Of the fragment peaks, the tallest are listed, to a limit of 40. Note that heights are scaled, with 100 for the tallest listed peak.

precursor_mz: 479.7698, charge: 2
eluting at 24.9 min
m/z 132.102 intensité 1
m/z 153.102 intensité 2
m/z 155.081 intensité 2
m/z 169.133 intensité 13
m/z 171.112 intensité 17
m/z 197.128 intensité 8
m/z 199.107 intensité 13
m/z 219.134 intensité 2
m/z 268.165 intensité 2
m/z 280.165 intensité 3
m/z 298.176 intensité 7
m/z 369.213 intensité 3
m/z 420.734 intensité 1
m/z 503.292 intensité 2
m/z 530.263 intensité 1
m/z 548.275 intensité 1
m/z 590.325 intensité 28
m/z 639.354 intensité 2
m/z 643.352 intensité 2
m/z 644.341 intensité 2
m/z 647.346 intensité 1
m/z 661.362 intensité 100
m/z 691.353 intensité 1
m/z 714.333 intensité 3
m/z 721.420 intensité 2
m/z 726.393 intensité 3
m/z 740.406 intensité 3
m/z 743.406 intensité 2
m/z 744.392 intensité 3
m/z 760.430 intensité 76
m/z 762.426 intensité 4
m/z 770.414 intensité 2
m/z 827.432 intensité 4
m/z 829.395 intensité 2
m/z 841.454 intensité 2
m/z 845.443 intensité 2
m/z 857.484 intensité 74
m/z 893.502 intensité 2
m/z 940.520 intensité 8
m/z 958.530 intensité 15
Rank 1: TPVASRQSL [high]
Molecular formula: C40H71N13O14 | Calculated monoisotopic mass: 957.5243 Da | Mass error: +0.7 ppm | Backbone bonds with an ion: 7 of 8 | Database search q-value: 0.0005 | Taxon: Homo sapiens | Order taken from the database: R6-Q7
Ions assigned:
* 132.102 = y1+
* 169.133 = int PV-CO
* 171.112 = a2+
* 197.128 = int PV
* 199.107 = b2+
* 219.134 = y2+
* 268.165 = int PVA
* 280.165 = b3-H2O+
* 298.176 = b3+
* 369.213 = b4+
* 420.734 = y8-NH3++
* 503.292 = y4+
* 590.325 = y5+
* 639.354 = int PVASRQ
* 643.352 = y6-H2O+
* 644.341 = y6-NH3+
* 661.362 = y6+
* 740.406 = b7+
* 743.406 = y7-NH3+
* 760.430 = y7+
* 827.432 = b8+
* 857.484 = y8+
* 958.530 = prec+

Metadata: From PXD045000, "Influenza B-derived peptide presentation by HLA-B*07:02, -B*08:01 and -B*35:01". Taxonomy: Homo sapiens. Conditions of this sample: strain: C1R.B*07:02; material: B-lymphoblastoid cells; genotype: transfected with HLA-B*07:02; treatment: uninfected; extract: HLA class I peptides immunopurified with W6/32 antibody; fraction: pool 7. Digestion enzyme: none used. Data acquired on Q Exactive.